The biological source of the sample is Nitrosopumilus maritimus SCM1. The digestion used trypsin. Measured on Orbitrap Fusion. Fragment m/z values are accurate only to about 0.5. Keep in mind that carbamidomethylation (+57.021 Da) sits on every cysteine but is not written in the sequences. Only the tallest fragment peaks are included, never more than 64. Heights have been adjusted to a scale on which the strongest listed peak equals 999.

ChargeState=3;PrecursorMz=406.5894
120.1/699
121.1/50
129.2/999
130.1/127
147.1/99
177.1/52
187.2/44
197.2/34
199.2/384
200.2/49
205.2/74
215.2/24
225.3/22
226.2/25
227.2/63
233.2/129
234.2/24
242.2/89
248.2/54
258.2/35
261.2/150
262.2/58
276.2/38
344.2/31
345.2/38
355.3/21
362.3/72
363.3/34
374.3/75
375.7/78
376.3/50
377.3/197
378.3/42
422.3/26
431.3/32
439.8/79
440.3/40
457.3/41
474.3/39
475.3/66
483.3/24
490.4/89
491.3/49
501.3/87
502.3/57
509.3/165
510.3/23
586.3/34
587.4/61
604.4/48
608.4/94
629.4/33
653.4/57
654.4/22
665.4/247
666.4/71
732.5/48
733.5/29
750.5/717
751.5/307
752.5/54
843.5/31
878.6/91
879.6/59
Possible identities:
* IILKPYITEK | confident, 99%
Theoretical neutral mass: 1216.7431 Da
Precursor mass error: +2.7 ppm
Cleavages seen: 8 of 9
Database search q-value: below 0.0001
Protein match: Large ribosomal subunit protein uL23 (rpl23, A9A5J2)
Neutral mass: 1216.746 Da
Order not fixed by the main ion series: none
Fragment ions:
m/z 129.2: y1-H2O+
m/z 750.5: y6+
m/z 199.2: a2+
m/z 751.5: y6+ M+1
m/z 377.3: y3+
m/z 147.1: y1+
m/z 878.6: y7+
m/z 490.4: y4+
m/z 439.8: y7++
m/z 375.7: y6++
m/z 227.2: b2+
m/z 879.6: y7+ M+1
m/z 653.4: y5+
m/z 378.3: y3+ M+1
m/z 276.2: y2+
m/z 258.2: y2-H2O+
m/z 654.4: y5+ M+1